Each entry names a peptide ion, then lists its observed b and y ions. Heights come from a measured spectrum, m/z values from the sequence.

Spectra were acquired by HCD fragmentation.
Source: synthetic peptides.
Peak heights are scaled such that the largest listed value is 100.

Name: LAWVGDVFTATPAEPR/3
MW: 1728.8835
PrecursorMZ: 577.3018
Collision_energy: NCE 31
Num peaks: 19
175.119 39 y1
185.128 27 b2
272.172 71 y2
285.156 42 y5++
371.208 71 b3
401.214 15 y3
470.276 24 b4
472.251 11 y4
495.256 19 y9++
569.304 100 y5
642.325 15 b6
670.352 36 y6
741.389 17 y7
741.393 17 b7
842.437 14 y8
888.461 5 b8
989.505 26 y9
989.509 26 b9
1060.546 2 b10

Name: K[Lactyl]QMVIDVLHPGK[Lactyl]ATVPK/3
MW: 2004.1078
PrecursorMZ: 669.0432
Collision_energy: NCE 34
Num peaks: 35
147.113 20 y1
244.166 100 y2
329.182 72 b2
343.234 5 y3
435.258 7 y8++
444.282 2 y4
460.222 34 b3
503.788 7 y9++
515.319 2 y5
559.291 13 b4
568.810 2 b9++
609.864 3 y11++
667.377 5 y12++
672.375 4 b5
715.435 2 y6
723.919 9 y13++
745.905 2 b12++
772.456 7 y7
773.454 11 y14++
781.424 3 b13++
787.402 8 b6
838.974 16 y15++
869.509 67 y8
886.470 4 b7
903.003 2 y16++
999.554 2 b8
1006.568 16 y9
1119.652 8 y10
1136.613 2 b9
1218.720 3 y11
1233.666 3 b10
1290.688 1 b11
1333.747 7 y12
1446.832 4 y13
1561.841 2 b13

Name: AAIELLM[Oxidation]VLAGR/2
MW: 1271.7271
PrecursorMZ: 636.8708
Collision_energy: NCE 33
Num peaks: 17
143.081 17 b2
175.119 45 y1
232.140 58 y2
256.166 67 b3
303.178 83 y3
385.208 67 b4
388.228 13 y7++
416.262 62 y4
498.292 32 b5
515.330 78 y5
662.365 90 y6
758.412 10 b7
775.449 100 y7
857.480 16 b8
888.534 76 y8
1017.576 77 y9
1130.660 15 y10

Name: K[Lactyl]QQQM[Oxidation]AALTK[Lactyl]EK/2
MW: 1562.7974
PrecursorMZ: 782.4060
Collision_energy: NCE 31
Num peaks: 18
147.113 10 y1
276.155 69 y2
329.182 100 b2
457.241 45 b3
476.271 30 y3
577.319 79 y4
585.299 15 b4
618.319 11 y10++
682.348 29 y11++
690.403 22 y5
732.334 32 b5
761.440 11 y6
832.477 37 y7
874.409 7 b7
979.513 33 y8
1107.571 23 y9
1235.630 71 y10
1363.689 3 y11

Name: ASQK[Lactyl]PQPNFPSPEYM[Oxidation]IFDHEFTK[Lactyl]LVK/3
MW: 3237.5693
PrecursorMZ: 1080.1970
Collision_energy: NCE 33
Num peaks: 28
147.113 24 y1
159.076 8 b2
244.129 8 b4++
246.181 16 y2
287.135 28 b3
359.265 16 y3
487.251 100 b4
559.381 12 y4
584.293 23 b10++
660.429 14 y5
712.362 14 b6
807.497 20 y6
936.540 14 y7
952.448 12 b16++
992.990 29 y15++
1036.506 8 y16++
1073.599 37 y8
1085.032 58 y17++
1158.567 16 y18++
1188.626 25 y9
1254.611 15 b11
1264.114 67 y20++
1328.144 8 y21++
1335.694 26 y10
1376.670 15 y22++
1448.778 19 y11
1595.814 7 y12
1758.877 9 y13

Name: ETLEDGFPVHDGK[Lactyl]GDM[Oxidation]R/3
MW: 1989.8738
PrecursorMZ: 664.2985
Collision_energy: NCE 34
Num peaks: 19
175.119 26 y1
231.098 28 b2
322.154 63 y2
344.182 6 b3
494.203 13 y4
502.217 76 y8++
551.751 9 y9++
600.277 100 y10++
673.812 13 y11++
702.322 33 y12++
751.340 35 y6
759.836 30 y13++
792.341 15 b7
824.357 19 y14++
866.367 32 y7
880.899 11 y15++
1003.426 40 y8
1102.495 9 y9
1199.547 40 y10

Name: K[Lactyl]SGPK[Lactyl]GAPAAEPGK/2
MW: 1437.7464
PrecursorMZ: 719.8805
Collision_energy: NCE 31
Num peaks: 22
147.113 100 y1
204.134 19 y2
288.155 16 b2
301.187 92 y3
430.230 2 y4
434.232 4 b8++
442.230 21 b4
501.267 1 y5
547.796 34 y11++
572.304 1 y6
576.306 11 y12++
618.317 15 b12++
669.357 27 y7
740.394 1 y8
770.404 14 b7
797.415 27 y9
997.531 10 y10
1009.531 3 b10
1094.584 70 y11
1138.574 4 b11
1151.605 21 y12
1238.638 9 y13

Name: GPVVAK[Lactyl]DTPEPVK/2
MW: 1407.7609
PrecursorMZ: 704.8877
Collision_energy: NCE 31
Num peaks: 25
147.113 46 y1
155.081 100 b2
246.181 5 y2
254.150 67 b3
343.234 40 y3
353.218 16 b4
424.255 8 b5
472.277 3 y4
493.264 6 y8++
528.782 2 y9++
569.329 18 y5
578.316 6 y10++
624.372 4 b6
631.835 4 b12++
670.377 26 y6
676.377 18 y12++
739.398 6 b7
785.404 26 y7
840.446 5 b8
985.520 42 y8
1056.557 69 y9
1066.542 3 b10
1155.626 45 y10
1254.694 6 y11
1262.663 2 b12

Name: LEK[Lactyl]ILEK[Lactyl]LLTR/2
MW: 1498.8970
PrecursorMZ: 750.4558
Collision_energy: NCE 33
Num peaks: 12
175.119 20 y1
243.134 12 b2
276.167 12 y2
389.251 12 y3
443.250 60 b3
502.335 11 y4
556.334 10 b4
702.451 22 y5
831.493 41 y6
944.578 100 y7
1057.662 60 y8
1257.778 24 y9

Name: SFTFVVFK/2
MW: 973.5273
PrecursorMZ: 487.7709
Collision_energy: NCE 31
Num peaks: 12
147.113 65 y1
235.108 55 b2
294.181 72 y2
320.197 2 y5++
336.155 4 b3
393.250 43 y3
483.224 1 b4
492.318 36 y4
582.292 4 b5
639.386 46 y5
740.434 100 y6
828.429 3 b7

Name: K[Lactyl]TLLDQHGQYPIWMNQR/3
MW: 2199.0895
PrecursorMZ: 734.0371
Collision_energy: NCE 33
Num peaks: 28
175.119 35 y1
302.171 25 b2
303.178 7 y2
415.255 16 b3
417.220 10 y3
472.742 7 y7++
547.285 10 b9++
548.261 20 y4
618.303 6 y9++
643.366 3 b5
677.344 3 b11++
715.343 20 y11++
733.886 9 b12++
734.340 59 y5
836.886 4 y13++
847.424 17 y6
893.428 11 y14++
908.484 3 b7
944.477 100 y7
949.970 13 y15++
1000.494 9 y16++
1093.564 10 b9
1107.540 49 y8
1235.599 10 y9
1256.627 12 b10
1292.620 48 y10
1429.679 5 y11
1672.765 3 y13

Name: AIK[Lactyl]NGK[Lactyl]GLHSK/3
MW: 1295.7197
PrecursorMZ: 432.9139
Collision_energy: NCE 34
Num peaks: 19
147.113 16 y1
185.128 22 b2
186.106 5 y3++
234.145 60 y2
271.158 3 y5++
371.204 73 y3
385.245 23 b3
399.727 9 y7++
456.749 6 y8++
484.288 15 y4
499.287 2 b4
541.309 100 y5
556.309 6 b5
556.807 21 y9++
613.349 2 y10++
741.425 19 y6
798.447 62 y7
912.490 55 y8
1112.606 4 y9